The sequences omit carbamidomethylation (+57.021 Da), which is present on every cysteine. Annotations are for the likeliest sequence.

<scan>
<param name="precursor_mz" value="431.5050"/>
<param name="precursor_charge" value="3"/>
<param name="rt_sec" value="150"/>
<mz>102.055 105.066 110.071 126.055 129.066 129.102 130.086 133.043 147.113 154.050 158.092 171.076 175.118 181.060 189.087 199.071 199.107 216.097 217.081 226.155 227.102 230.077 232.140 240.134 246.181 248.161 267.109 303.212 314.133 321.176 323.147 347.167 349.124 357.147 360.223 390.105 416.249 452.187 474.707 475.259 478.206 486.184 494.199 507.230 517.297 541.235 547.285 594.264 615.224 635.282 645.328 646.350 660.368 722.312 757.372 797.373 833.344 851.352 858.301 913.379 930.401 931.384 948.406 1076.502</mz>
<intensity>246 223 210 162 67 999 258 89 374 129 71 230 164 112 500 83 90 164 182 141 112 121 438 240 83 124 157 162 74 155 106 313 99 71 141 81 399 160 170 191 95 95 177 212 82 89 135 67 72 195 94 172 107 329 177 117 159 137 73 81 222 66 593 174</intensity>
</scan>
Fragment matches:
y1	175.118
y2	232.140
y3	347.167
y4	494.199
b3	323.147
b4	452.187
a2	158.092
imm. E	102.055
imm. H	110.071
Possible peptides:
1. GQHEMSEM(+15.99)DGR, probability 50%
2. GQHEM(+15.99)SEMDGR, probability 40%
Precursor neutral mass: 1291.493 Da
Probable second peptide in the scan: SEKPESCDNVK/3 at m/z 431.53, with y1 147.113, b2 217.081, y2 246.181, y3 360.223, y5 635.282, y6 722.312, y7 851.352, y8 948.406, y9 1076.502

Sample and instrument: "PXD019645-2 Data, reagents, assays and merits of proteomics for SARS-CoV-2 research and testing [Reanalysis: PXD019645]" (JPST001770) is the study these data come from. The protease used was trypsin. The mass spectrometer used for acquisition was Orbitrap Fusion Lumos.